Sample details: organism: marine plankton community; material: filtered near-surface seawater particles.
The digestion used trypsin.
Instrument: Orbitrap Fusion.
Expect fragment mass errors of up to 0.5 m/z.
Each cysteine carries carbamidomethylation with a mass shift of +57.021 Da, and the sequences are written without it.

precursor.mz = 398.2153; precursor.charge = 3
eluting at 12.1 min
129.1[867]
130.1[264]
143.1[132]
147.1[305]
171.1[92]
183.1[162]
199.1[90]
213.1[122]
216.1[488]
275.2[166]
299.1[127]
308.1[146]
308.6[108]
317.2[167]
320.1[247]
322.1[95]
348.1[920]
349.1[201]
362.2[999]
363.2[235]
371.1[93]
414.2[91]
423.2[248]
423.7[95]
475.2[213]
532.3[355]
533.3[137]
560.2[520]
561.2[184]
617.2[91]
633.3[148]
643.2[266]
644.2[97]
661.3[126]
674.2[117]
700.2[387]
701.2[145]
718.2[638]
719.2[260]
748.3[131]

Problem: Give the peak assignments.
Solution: 147.1 is y1 | 275.2 is y2 | 362.2 is y3 | 475.2 is y4 | 532.3 is y5 | 633.3 is y6 | 317.2 is y6²⁺ | 748.3 is y7 | 423.2 is y8²⁺ | 348.1 is b3 | 560.2 is b5 | 661.3 is b6 | 718.2 is b7 | 129.1 is y1-H2O | 643.2 is b6-H2O | 183.1 is a2 | 320.1 is a3 | 363.2 is y3 isotope | 533.3 is y5 isotope | 561.2 is b5 isotope | 644.2 is b6-H2O isotope | 719.2 is b7 isotope

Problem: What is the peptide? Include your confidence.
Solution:
* [Gln->pyro-Glu]-QVHPDTGISKK (very high, 99%)

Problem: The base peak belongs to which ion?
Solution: m/z 362.2 = y3; the last 3 residues (SKK), charge 1+.

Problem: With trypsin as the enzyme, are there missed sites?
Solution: Uncut after K10; total 1.